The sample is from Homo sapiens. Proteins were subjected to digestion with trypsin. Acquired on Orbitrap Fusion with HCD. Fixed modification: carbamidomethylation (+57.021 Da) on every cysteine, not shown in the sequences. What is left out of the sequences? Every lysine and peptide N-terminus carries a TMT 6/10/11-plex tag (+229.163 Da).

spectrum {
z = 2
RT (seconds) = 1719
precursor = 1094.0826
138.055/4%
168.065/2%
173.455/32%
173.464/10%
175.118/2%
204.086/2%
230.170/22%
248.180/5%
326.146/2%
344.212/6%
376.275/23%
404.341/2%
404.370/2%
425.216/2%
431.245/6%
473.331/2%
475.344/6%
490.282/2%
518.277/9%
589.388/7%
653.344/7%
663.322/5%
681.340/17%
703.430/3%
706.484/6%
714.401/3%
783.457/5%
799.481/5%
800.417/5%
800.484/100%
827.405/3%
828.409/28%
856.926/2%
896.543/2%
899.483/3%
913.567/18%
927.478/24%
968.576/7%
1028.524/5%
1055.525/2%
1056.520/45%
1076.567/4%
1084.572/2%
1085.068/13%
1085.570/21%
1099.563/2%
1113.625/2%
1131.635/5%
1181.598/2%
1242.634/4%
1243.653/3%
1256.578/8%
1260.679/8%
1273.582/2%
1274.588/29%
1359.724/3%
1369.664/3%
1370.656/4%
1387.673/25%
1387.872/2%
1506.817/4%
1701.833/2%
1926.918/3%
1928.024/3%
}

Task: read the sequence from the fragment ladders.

The 2+ precursor at m/z 1094.0826 corresponds to a neutral mass of 2186.151 Da.

y ladder from the C-terminus, baseline water + proton = 19.018:
y1 376.275: +357.257 = K(+229.16)
y2 475.344: +99.069 = V
y3 589.388: +114.044 = N
y4 703.430: +114.042 = N
y5 800.484: +97.054 = P
y6 913.567: +113.083 = L/I
y(n) 1131.635: +218.068 = a gap that fits A + M(+15.99), or M + S (order open)
y(n) 1260.679: +129.044 = E
y(n) 1506.817: +246.138 = a gap that fits F + V (order open)
How far from the last y ion to MH+? 680.34 = a gap, not read here

The b ions, taken from the N-terminus, build up from a proton (1.007):
b1 344.212: +343.205 = N with the terminal +229.16
b2 431.245: +87.033 = S
b3 518.277: +87.032 = S
b4 681.340: +163.063 = Y
b5 828.409: +147.069 = F
b6 927.478: +99.069 = V
b7 1056.520: +129.042 = E
b(n) 1274.588: +218.068 = a gap that fits A + M(+15.99), or M + S (order open)
b(n) 1387.673: +113.085 = L/I

These singly charged ions give only part of the sequence: NSSYFVE<gap 218.068>LPNNVK. Leu and Ile weigh the same, so both are written L.

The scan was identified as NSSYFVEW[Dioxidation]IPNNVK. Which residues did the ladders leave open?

218.068 Da is W[Dioxidation], whose residues add up to 218.069.
Total: 2186.141 Da calculated, 2186.151 Da from the precursor.

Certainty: fairly high, 90%
Annotated peaks: 230.170 [tag ion]; 326.146 [internal PNN]; 344.212 [b1]; 376.275 [y1]; 425.216 [internal PNNV]; 431.245 [b2]; 475.344 [y2]; 490.282 [a3]; 518.277 [b3]; 589.388 [y3]; 653.344 [a4]; 681.340 [b4]; 703.430 [y4]; 783.457 [y5-NH3]; 800.417 [a5]; 800.484 [y5]; 828.409 [b5]; 896.543 [y6-NH3]; 899.483 [a6]; 913.567 [y6]; 927.478 [b6]; 1028.524 [a7]; 1056.520 [b7]; 1085.068 [prec-H2O^2]; 1085.570 [prec-NH3^2]; 1131.635 [y7]; 1243.653 [y8-NH3]; 1256.578 [b8-H2O]; 1260.679 [y8]; 1274.588 [b8]; 1369.664 [b9-H2O]; 1370.656 [b9-NH3]; 1387.673 [b9]; 1506.817 [y10]